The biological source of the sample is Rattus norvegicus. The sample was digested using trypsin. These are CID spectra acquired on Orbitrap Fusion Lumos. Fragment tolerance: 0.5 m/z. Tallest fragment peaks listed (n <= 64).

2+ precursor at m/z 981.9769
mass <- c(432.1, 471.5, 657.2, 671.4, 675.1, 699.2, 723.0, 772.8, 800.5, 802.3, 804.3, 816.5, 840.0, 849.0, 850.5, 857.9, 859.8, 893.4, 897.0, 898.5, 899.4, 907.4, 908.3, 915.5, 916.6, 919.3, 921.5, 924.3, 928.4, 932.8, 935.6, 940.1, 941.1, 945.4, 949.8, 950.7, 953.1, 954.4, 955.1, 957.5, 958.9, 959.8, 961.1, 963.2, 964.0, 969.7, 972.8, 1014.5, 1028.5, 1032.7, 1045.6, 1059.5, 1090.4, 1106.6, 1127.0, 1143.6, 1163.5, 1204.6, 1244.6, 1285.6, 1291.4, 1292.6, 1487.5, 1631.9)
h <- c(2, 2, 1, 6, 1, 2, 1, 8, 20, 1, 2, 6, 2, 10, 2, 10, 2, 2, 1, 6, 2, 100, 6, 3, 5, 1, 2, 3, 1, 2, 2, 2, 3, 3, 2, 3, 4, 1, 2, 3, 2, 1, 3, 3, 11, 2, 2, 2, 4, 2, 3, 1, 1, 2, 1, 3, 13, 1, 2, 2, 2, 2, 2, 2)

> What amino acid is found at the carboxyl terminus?
L/I (leucine or isoleucine).

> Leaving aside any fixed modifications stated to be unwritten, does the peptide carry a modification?
Yes. Reportable: a TMT 6/10/11-plex tag on the N-terminus.

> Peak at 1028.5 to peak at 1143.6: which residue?
The residue matching the gap of 115.1 is aspartate (D), residue mass 115.0.

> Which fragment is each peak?
m/z 671.4: b4
m/z 800.5: b5
m/z 935.6: y9
m/z 1028.5: b7
m/z 1143.6: b8
m/z 1163.5: y11
m/z 1244.6: b9
m/z 1292.6: y12
m/z 1631.9: b13

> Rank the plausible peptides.
[TMT6plex]-QLAEEPMDTDQGSTVL, probability 99%

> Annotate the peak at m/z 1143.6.
m/z 1143.6 is b8: the first 8 residues (QLAEEPMD), charge 1+.